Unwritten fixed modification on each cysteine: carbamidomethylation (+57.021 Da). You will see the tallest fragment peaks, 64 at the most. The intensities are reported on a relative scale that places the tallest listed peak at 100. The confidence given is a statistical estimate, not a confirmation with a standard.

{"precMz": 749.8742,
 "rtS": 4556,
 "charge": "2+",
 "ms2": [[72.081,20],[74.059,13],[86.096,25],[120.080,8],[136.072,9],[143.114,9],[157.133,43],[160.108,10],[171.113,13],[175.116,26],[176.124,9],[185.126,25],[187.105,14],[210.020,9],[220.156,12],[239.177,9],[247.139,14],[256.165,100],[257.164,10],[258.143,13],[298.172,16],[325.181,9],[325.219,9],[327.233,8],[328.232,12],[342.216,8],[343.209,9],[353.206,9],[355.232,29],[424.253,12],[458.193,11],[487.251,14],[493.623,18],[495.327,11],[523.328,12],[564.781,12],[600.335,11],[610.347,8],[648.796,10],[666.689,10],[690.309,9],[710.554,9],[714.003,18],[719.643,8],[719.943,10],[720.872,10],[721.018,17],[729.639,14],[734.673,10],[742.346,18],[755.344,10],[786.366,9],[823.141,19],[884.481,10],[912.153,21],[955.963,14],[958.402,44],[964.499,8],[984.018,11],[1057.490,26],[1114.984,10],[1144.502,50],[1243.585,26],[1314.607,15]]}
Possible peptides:
1. AIAVSVGDWYFDR (confidence 0.99)
Modified residues: none; Chemical formula: C70H99N17O20; Monoisotopic mass: 1497.7252 Da; Mass error: +5.7 ppm; Explained intensity: 49%; Cleavages seen: 7 of 12; Source protein: Pectin acetylesterase (L484_013894, W9QNJ6); Order not fixed by the main ion series: A1-I2, G7-D8, W9-D12
What each peak is:
256.165  b3
1144.502  y9
958.402  y7
157.133  a2
355.232  b4
1243.585  y10
1057.490  y8
175.116  y1
86.096  imm. L/I
185.126  b2
72.081  imm. V
1314.607  y11
171.113  internal AV
258.143  internal AVS
523.328  b6-H2O
424.253  b5-H2O
648.796  y11-H2O 2+
786.366  y5
120.080  imm. F

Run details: Sample species: Morus alba. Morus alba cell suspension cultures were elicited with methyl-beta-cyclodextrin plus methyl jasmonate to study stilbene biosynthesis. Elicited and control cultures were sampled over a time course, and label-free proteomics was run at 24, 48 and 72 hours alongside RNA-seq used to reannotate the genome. Experimental condition: material: suspension culture cells; extract: total protein, phenol extraction, tryptic digest; treatment: control (unelicited); time: 24 h. Proteins were digested with trypsin. The peptide ions were fragmented by CID; the mass spectrometer was 6550 iFunnel Q-TOF LC/MS.